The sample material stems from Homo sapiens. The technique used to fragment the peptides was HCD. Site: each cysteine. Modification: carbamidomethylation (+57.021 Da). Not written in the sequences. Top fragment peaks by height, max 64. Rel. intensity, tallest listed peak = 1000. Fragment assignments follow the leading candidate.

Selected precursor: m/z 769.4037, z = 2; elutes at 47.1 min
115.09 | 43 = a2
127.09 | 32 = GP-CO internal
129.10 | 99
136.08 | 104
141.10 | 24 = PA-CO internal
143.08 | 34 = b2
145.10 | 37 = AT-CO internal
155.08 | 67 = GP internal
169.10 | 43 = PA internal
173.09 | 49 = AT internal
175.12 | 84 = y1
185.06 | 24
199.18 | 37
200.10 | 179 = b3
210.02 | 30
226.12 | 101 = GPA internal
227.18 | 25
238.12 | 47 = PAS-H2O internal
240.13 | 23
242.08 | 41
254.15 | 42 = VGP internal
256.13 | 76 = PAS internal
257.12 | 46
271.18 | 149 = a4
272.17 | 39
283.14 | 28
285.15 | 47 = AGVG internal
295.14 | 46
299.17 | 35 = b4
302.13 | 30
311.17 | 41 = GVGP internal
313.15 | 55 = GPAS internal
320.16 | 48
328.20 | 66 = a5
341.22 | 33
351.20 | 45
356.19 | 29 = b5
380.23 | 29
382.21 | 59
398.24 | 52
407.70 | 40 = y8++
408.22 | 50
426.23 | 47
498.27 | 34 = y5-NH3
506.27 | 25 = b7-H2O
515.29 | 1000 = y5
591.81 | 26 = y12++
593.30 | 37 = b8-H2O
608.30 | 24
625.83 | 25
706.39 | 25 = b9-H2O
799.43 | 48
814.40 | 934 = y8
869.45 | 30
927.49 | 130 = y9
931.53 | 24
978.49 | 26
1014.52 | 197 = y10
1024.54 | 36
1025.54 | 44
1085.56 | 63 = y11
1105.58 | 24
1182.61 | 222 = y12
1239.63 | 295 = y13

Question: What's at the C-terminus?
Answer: The residue is arginine (R).

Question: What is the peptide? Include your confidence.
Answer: AAGVGPASLPSDPATAR
ID confidence: 99%
Alternatives: none found

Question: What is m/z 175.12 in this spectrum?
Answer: m/z: 175.12 | Ion: y1 | Description: the last residue (R), charge 1+

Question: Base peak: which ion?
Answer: It is y5 at m/z 515.29: the last 5 residues (PATAR), charge 1+.

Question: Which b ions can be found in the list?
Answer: b2, b3, b4 and b5.

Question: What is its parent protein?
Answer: Titin (TTN, Q8WZ42), residues 17327 to 17343.